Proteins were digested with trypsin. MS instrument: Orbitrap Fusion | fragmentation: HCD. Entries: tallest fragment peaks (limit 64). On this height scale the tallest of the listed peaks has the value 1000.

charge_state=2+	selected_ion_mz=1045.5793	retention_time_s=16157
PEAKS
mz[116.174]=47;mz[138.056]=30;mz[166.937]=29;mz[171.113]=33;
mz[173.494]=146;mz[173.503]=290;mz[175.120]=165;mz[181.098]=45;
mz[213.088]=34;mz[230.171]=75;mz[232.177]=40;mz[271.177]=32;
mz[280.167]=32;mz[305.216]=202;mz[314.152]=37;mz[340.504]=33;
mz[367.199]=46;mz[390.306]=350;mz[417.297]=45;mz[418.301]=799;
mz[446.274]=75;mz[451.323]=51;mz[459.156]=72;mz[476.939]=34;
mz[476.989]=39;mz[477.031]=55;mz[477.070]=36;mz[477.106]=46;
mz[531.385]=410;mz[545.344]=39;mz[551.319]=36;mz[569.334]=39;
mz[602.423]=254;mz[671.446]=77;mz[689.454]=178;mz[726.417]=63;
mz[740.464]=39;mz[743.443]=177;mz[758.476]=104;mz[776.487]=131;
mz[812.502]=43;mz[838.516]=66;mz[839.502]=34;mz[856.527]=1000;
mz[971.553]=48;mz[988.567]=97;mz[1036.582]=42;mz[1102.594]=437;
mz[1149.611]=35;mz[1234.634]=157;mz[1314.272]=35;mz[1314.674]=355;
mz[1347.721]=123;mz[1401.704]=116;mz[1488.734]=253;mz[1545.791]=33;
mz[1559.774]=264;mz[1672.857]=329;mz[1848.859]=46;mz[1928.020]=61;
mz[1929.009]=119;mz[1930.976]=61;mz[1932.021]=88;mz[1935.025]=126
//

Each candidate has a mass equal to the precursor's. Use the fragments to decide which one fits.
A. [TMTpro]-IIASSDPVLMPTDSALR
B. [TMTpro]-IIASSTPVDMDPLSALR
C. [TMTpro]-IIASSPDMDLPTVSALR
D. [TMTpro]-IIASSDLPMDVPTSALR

C; [TMTpro]-IIASSPDMDLPTVSALR.

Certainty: very high, 99%
Peak annotations: 175.120 -> y1 | 213.088 -> PD internal | 271.177 -> y2-NH3 | 305.216 -> intact tag | 390.306 -> a1 | 418.301 -> b1 | 446.274 -> y4 | 459.156 -> PDMD internal | 531.385 -> b2 | 545.344 -> y5 | 569.334 -> PTVSAL internal | 602.423 -> b3 | 671.446 -> b4-H2O | 689.454 -> b4 | 726.417 -> y7-NH3 | 743.443 -> y7 | 758.476 -> b5-H2O | 776.487 -> b5 | 838.516 -> y8-H2O | 839.502 -> y8-NH3 | 856.527 -> y8 | 971.553 -> y9 | 988.567 -> b7 | 1036.582 -> parent-H2O++ | 1102.594 -> y10 | 1234.634 -> b9 | 1314.674 -> y12 | 1347.721 -> b10 | 1401.704 -> y13 | 1488.734 -> y14 | 1559.774 -> y15 | 1672.857 -> y16